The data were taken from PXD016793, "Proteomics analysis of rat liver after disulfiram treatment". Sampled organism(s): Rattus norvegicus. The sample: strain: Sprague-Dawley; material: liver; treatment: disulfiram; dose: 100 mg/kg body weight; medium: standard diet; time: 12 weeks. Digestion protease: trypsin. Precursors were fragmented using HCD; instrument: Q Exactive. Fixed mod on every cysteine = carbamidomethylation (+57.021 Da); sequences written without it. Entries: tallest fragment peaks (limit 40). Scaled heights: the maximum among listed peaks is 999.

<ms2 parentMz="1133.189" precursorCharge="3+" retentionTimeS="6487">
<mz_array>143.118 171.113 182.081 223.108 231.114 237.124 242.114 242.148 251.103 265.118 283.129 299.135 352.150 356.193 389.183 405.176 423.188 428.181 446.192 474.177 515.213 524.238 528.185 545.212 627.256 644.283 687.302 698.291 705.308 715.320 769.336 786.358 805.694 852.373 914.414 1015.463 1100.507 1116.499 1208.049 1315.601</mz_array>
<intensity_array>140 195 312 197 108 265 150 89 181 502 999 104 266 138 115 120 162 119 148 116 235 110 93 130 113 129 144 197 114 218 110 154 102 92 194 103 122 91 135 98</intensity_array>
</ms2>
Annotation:
- y1 +Y, 182.081
- y2 +T, 283.129
- y3 +Y, 446.192
- y6 +TAS, 705.308
- y7 +F, 852.373
- b2 +AV, 171.113
- b3 +A, 242.148
- b4 +N, 356.193
- b6 +CQ, 644.283
- b7 +A, 715.320
- b8 +A, 786.358
- b9 +Q, 914.414
- b21^2, 1015.463
- y2-H2O, 265.118
- y3-H2O, 428.181
- y4-H2O, 515.213
- y6-H2O, 687.302
- b6-NH3, 627.256
- b7-NH3, 698.291
- b8-NH3, 769.336
- b25-H2O^2, 1208.049
- a2, 143.118
- int SY-CO, 223.108
- int SY, 251.103
- int SYT, 352.150
- int TASY, 423.188
- int ANCQ, 474.177
Candidates, best first:
1) AVANCQAAQGQYVHTGSSGAASTQSLFTASYTY, probability 0.90
Calculated monoisotopic mass: 3396.5317 Da | Bond coverage: 13 of 32 | Protein: Fructose-bisphosphate aldolase B (Aldob, P00884)